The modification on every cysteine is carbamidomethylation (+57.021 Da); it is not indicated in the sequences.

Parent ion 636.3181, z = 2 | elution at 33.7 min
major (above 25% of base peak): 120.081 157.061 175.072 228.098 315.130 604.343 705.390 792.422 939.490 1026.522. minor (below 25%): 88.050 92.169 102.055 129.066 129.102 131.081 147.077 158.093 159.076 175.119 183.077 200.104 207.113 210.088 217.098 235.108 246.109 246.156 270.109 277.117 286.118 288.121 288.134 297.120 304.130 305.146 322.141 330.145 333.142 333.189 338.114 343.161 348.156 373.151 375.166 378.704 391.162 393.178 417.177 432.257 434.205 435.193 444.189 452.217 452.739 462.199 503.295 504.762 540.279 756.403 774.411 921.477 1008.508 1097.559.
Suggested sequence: SSASFSTTAVSAR
Conf.: 99%
Next best: none
Formula: C52H86N16O21
Precursor error: +5.0 ppm
Backbone bonds with an ion: 11 of 12
Assignments: y1 (175.119), y2 (246.156), y3 (333.189), y4 (432.257), y5 (503.295), y6 (604.343), y7 (705.390), y8 (792.422), y9 (939.490), y10 (1026.522), y11 (1097.559), b2 (175.072), b3 (246.109), b4 (333.142), y1-NH3 (158.093), y8-H2O (774.411), y9-H2O (921.477), y10-H2O (1008.508), y10-H2O 2+ (504.762), y11-H2O 2+ (540.279), b2-H2O (157.061), b3-H2O (228.098), b4-H2O (315.130), b5-H2O (462.199), a2 (147.077), a4 (305.146), internal SA-CO (131.081), internal SA (159.076), internal SF-CO (207.113), internal SF-H2O (217.098), internal SF (235.108), internal SFS-H2O (304.130), internal SFS (322.141), internal SASF (393.178), imm F (120.081)

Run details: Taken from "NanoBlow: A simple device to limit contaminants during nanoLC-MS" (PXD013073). Sample: Mus musculus. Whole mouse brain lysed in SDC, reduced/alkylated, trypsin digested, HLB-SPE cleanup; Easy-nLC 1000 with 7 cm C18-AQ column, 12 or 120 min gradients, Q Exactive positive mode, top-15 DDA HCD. Recorded for this sample: material: brain tryptic digest; dose: 100 ng peptide injected. Digestion of the proteins employed trypsin. Fragmentation: HCD; instrument: Q Exactive.